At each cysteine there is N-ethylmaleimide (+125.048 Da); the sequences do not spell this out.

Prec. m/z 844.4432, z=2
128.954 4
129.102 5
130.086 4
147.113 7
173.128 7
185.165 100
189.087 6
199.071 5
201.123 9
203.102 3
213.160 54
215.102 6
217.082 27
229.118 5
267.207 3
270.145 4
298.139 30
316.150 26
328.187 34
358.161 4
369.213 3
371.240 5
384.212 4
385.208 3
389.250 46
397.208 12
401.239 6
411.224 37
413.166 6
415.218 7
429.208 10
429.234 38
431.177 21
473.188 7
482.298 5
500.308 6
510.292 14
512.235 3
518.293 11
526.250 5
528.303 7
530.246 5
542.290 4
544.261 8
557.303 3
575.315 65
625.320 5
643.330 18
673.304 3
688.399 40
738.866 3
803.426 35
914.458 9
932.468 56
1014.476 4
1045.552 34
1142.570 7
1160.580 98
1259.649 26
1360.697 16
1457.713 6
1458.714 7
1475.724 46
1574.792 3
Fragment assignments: {"147.113": "y1 +K", "389.250": "y2 +K[+114.0429]", "518.293": "y3 +E", "575.315": "y4 +G", "688.399": "y5 +I", "803.426": "y6 +D", "932.468": "y7 +E", "1045.552": "y8 +I", "1160.580": "y9 +D", "1259.649": "y10 +V", "1360.697": "y11 +T", "1475.724": "y12 +D", "1574.792": "y13 +V", "213.160": "b2 +IV", "328.187": "b3 +D", "429.234": "b4 +T", "528.303": "b5 +V", "643.330": "b6 +D", "129.102": "y1-H2O", "130.086": "y1-NH3", "371.240": "y2-H2O", "557.303": "y4-H2O", "914.458": "y7-H2O", "1142.570": "y9-H2O", "1457.713": "y12-H2O", "411.224": "b4-H2O", "510.292": "b5-H2O", "625.320": "b6-H2O", "185.165": "a2", "401.239": "a4", "500.308": "a5", "173.128": "internal-TV-CO", "189.087": "internal-DT-CO", "199.071": "internal-DT-H2O", "201.123": "internal-TV", "215.102": "internal-VD", "217.082": "internal-DT", "229.118": "internal-DI", "298.139": "internal-VDT-H2O", "316.150": "internal-VDT", "358.161": "internal-DIE", "415.218": "internal-VDTV", "429.208": "internal-GEK[+114.0429]", "431.177": "internal-DTVD", "473.188": "internal-DIED", "542.290": "internal-IGEK[+114.0429]", "1458.714": "y12-H2O isotope"}
Candidate: IVDTVDIEDIGEK[+114.0429]K
Probability: 99%
Error: +2.5 ppm
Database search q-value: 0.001
Observed mass: 1686.872 Da
Stretches of unproven order: none

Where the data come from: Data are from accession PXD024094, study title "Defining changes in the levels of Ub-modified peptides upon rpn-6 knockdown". Material from Caenorhabditis elegans was analysed. Experimental condition: material: whole worms; genotype: wild type; time: day 5 of adulthood; extract: diGly (K-ε-GG) peptide enrichment; treatment: vector RNAi (control). Enzyme used for proteolysis: trypsin. These are HCD spectra acquired on Q Exactive HF.